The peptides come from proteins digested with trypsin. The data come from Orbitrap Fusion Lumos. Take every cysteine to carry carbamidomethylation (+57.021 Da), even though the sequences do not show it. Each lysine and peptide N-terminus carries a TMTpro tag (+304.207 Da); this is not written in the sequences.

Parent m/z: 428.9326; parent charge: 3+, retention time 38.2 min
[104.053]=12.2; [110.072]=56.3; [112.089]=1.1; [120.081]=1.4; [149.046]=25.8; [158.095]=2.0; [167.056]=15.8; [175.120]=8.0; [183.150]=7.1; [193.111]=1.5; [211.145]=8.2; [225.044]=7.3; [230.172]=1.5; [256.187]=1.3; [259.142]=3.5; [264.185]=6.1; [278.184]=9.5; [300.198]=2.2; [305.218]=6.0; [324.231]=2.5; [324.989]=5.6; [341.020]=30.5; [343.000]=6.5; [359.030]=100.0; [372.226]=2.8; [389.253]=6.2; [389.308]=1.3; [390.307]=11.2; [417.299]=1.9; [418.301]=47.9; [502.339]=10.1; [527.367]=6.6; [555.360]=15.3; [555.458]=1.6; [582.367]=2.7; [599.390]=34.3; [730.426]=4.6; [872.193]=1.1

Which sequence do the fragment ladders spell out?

With a charge of 3+, the precursor at m/z 428.9326 amounts to 1283.776 Da as a neutral molecule.

y series, reading in from the C-terminus, initial value water plus a proton (19.018):
y1 175.120: +156.102 = R
y3 389.253: +214.133 = a gap consistent with L/I + T
y4 502.339: +113.086 = L/I
y5 599.390: +97.051 = P
y6 730.426: +131.036 = M
Subtract the last y ion from the whole peptide (MH+): 554.36 = a gap consistent with H + L/I, after taking off the terminal +304.21

b series, N-terminal end first, starting from the mass of a proton (1.007):
b1 418.301: +417.294 = L/I with the terminal +304.21
b2 555.360: +137.059 = H

Combined: LHMPL(214.133 Da)R. These steps give only the mass of each gap. Mass does not tell L from I, so L stands for either.

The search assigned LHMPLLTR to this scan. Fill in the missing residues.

The gap of 214.133 is LT, calculated 214.132.
Calculated mass 1283.771 Da; observed 1283.776 Da.

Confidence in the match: 99%
Marked peaks: 175.120: y1+ | 389.253: y3+ | 502.339: y4+ | 599.390: y5+ | 300.198: y5++ | 730.426: y6+ | 418.301: b1+ | 555.360: b2+ | 278.184: b2++ | 158.095: y1-NH3+ | 259.142: y2-NH3+ | 372.226: y3-NH3+ | 582.367: y5-NH3+ | 390.307: a1+ | 527.367: a2+ | 183.150: internal-PL-CO | 211.145: internal-PL | 324.231: internal-PLL | 104.053: immonium M | 110.072: immonium H | 112.089: immonium R-NH3 | 305.218: cleaved tag